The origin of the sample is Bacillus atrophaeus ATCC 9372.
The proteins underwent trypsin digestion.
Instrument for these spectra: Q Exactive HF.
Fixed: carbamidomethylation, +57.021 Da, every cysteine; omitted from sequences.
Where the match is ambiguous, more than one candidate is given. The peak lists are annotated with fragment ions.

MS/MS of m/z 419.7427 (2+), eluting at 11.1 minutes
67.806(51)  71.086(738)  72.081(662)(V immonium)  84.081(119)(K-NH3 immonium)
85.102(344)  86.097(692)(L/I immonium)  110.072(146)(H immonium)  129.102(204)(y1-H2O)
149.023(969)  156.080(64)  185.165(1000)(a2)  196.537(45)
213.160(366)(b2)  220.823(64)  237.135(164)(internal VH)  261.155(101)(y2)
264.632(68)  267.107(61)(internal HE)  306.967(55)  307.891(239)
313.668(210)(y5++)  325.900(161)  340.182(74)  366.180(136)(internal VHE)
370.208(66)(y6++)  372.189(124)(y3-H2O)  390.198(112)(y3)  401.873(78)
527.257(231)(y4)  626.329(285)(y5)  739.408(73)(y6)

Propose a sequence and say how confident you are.
1. VIVHENK (prob. 99%)

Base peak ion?
That peak, m/z 185.165, is a2: the first 2 residues (VI), charge 1+, minus CO.

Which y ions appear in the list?
y2, y3, y4, y5 and y6.